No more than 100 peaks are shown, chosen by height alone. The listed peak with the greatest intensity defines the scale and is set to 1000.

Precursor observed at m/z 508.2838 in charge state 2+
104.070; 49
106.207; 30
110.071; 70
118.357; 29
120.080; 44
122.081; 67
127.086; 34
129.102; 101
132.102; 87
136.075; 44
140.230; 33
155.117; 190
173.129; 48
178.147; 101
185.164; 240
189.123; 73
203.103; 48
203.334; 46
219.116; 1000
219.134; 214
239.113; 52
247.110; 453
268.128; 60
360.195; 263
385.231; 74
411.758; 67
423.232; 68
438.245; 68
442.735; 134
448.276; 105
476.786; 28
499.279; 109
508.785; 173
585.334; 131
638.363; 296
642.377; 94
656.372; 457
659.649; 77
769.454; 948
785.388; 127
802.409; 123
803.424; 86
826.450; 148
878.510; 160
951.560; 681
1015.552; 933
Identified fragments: 132.102 y1 +L, 219.134 y2 +S, 448.276 y4 +TK, 585.334 y5 +H, 656.372 y6 +A, 769.454 y7 +I, 385.231 y7^2, 247.110 b2 +M(ox)V, 360.195 b3 +I, 442.735 b8^2, 638.363 y6-18, 219.116 a2, 499.279 prec-18^2, 1015.552 prec, 239.113 int(HT), 423.232 int(IAHT), 438.245 int(AHTK), 110.071 H immonium
Interpretation: M(ox)VIAHTKSL
Confidence in the match: near certain
Mods: oxidation on M1; Chemical formula: C44H78N12O13S; Theoretical neutral mass: 1014.5532 Da; Taxon: Homo sapiens; Order not shown by the fragments: M1-V2, T6-K7

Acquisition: Organism(s): Homo sapiens. Experimental condition: strain: CD4.221 HLA-C*03:03 transfectant; material: B cell line cells; treatment: HIV-1 NL4-3 infection; extract: HLA class I-bound peptides (W6/32 immunoprecipitation). The samples were not digested with a protease. What were the spectra measured on? Orbitrap Fusion Lumos.